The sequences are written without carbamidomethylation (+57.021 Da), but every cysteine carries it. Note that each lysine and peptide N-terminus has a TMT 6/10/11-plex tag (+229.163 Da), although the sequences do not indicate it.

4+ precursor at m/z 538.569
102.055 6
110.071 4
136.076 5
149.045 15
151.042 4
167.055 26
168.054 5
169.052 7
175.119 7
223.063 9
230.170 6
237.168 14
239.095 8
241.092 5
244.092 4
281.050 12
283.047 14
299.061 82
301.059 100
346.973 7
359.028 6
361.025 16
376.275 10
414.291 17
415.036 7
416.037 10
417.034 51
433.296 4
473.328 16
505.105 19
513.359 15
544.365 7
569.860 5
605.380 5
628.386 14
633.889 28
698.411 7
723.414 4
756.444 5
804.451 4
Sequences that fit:
- ALVDQEGAIRPIDAPK (confident, 99%)
PTMs: only the fixed ones | Chemical formula: C90[13C]8H165N23[15N]2O28 | Calculated monoisotopic mass: 2150.2465 Da | Explained intensity: 27% | Specificity: one end was not made by the enzyme | Order taken from the database: A1-L2, I9-D13
Fragment annotation: 633.889 (y10(2+)) | 414.291 (b2) | 473.328 (y2) | 513.359 (b3) | 628.386 (b4) | 237.168 (y2(2+)) | 376.275 (y1) | 698.411 (y11(2+)) | 544.365 (y3) | 230.170 (cleaved tag) | 102.055 (imm E) | 605.380 (y9(2+)) | 569.860 (y8(2+)) | 756.444 (b5) | 804.451 (b13(2+))

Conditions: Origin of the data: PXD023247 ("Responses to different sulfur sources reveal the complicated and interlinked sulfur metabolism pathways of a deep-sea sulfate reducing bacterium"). The sample material stems from Oceanidesulfovibrio marinus. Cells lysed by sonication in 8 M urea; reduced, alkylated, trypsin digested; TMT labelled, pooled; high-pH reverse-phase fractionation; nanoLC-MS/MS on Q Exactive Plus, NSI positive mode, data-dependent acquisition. Conditions of this sample: run type: fraction series; strain: CS1; material: cells. Protease: trypsin. Precursors were fragmented using HCD; instrument: Q Exactive Plus.